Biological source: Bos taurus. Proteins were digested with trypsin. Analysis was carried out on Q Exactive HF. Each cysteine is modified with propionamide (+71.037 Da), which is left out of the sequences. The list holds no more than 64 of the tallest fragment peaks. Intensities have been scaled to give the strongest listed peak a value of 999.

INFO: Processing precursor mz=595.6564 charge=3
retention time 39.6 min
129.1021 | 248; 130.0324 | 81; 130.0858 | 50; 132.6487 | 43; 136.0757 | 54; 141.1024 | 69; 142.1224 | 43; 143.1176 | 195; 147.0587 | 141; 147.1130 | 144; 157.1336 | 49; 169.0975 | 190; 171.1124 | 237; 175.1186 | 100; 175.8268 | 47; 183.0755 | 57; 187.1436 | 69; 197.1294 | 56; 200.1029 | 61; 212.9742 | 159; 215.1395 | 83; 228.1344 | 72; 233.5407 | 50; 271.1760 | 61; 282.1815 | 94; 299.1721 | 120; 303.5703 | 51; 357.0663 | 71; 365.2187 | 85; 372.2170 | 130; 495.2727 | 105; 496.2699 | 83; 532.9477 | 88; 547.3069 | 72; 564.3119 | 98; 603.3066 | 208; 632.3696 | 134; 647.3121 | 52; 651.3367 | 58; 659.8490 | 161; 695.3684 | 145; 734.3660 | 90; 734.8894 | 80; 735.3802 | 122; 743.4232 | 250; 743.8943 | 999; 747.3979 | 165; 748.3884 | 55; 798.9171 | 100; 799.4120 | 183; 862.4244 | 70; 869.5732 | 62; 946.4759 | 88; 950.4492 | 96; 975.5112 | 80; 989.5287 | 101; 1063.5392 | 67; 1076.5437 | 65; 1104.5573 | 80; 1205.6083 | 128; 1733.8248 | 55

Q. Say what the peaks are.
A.
y1 +R: 175.1186
y6: 632.3696
y7 +D: 747.3979
y9 +NK: 989.5287
y9^2: 495.2727
y10 +D: 1104.5573
y11 +T: 1205.6083
y11^2: 603.3066
y12^2 +I: 659.8490
y13^2 +A: 695.3684
y14^2 +P: 743.8943
b2 +VA: 171.1124
b3 +Q: 299.1721
y12-NH3^2: 651.3367
y14-H2O^2: 734.8894
y14-NH3^2: 735.3802
y15-H2O^2: 798.9171
y15-NH3^2: 799.4120
a2: 143.1176
a3: 271.1760
internal PA-CO: 141.1024
internal PA: 169.0975
internal IT-CO: 187.1436
internal IT-H2O: 197.1294
internal AQ: 200.1029
internal IT: 215.1395
internal PAI: 282.1815

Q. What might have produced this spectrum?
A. VAQPAITDNKDGTVTVR (99%)

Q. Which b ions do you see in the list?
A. b2 and b3.

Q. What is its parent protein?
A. Filamin A (FLNA, F1N169), residues 1815 to 1831.